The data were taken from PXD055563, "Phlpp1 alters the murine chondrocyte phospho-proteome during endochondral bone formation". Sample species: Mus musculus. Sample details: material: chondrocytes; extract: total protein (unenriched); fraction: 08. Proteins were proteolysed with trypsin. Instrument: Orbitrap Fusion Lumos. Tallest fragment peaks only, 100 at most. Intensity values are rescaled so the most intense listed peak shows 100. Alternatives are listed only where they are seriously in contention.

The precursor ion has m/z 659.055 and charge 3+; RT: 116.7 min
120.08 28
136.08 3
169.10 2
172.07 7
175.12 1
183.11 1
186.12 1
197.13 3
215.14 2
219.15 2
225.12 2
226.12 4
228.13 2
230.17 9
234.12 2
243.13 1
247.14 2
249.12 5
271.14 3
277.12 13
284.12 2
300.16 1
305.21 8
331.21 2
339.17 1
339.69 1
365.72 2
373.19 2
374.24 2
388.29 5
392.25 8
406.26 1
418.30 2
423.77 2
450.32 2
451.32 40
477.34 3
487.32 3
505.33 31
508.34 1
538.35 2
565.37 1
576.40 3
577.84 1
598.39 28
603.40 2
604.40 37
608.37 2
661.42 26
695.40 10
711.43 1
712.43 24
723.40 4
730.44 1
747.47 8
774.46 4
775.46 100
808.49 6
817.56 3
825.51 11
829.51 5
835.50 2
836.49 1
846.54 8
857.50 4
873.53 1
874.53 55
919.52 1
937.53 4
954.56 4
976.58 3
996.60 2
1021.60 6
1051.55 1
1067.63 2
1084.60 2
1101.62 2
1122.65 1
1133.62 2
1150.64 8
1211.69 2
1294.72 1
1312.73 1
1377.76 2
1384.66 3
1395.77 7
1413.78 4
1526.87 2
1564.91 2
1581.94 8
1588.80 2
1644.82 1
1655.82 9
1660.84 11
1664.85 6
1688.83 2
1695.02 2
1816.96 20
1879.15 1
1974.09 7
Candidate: (tmtpro)-SLVGNVFELNFK(tmtpro) (prob. 0.99)
Mods: a TMTpro tag on the N-terminus and a TMTpro tag on K12
Intensity explained: 73%
Backbone bonds with an ion: 11 of 11
From protein: Dolichyl-diphosphooligosaccharide--protein glycosyltransferase subunit 2 (Rpn2, Q9DBG6)
Position in protein: 326-337
Protein's organism: Mus musculus
Observed mass: 1974.143 Da
Cleavage: one end was not made by the enzyme
Order not fixed by the main ion series: none
Peak annotations:
- 775.46: b5
- 874.53: b6
- 451.32: y1
- 604.40: b3
- 505.33: b2
- 120.08: immonium F
- 598.39: y2
- 661.42: b4
- 712.43: y3
- 277.12: internal-FE
- 825.51: y4
- 695.40: y3-NH3
- 846.54: a6
- 305.21: cleaved tag
- 1150.64: b8
- 392.25: b1
- 747.47: a5
- 172.07: internal-GN
- 1021.60: b7
- 808.49: y4-NH3
- 249.12: internal-FE-CO
- 857.50: b6-NH3
- 954.56: y5
- 937.53: y5-NH3
- 487.32: b2-H2O
- 271.14: internal-VGN
- 576.40: a3
- 477.34: a2
- 215.14: internal-EL-CO
- 228.13: internal-LN
- 1133.62: b8-NH3
- 1101.62: y6
- 247.14: internal-VF
- 1377.76: b10
- 219.15: internal-VF-CO
- 1084.60: y6-NH3
- 225.12: internal-EL-H2O
- 243.13: internal-EL
- 1122.65: a8